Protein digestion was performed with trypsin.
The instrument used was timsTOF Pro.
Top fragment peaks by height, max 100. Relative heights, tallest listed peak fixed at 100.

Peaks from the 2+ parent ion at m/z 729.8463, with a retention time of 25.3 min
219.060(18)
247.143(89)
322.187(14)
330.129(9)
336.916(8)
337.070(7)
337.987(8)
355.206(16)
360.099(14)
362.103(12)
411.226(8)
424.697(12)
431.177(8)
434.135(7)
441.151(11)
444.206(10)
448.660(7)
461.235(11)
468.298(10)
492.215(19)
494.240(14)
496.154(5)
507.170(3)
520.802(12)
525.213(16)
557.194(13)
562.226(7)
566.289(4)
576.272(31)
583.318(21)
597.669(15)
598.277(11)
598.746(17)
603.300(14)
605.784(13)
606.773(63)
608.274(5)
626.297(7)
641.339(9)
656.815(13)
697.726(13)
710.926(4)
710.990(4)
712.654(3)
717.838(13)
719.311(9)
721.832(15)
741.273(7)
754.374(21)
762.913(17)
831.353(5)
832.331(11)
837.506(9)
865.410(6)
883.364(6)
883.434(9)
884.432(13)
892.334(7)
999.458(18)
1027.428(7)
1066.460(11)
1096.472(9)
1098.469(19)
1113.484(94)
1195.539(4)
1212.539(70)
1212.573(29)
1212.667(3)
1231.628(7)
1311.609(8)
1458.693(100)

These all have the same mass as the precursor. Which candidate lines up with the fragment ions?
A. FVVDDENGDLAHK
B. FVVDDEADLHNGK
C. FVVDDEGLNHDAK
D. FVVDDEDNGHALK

The answer is A.

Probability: 0.99
Marked peaks: 247.143 [b2]; 322.187 [internal-LAH]; 330.129 [internal-VDD]; 355.206 [y3]; 360.099 [internal-DDE]; 461.235 [b4]; 468.298 [y4]; 566.289 [y5-NH3]; 576.272 [b5]; 583.318 [y5]; 606.773 [y11++]; 754.374 [y7]; 865.410 [y8-H2O]; 883.434 [y8]; 1113.484 [y10]; 1195.539 [y11-NH3]; 1212.539 [y11]; 1311.609 [y12]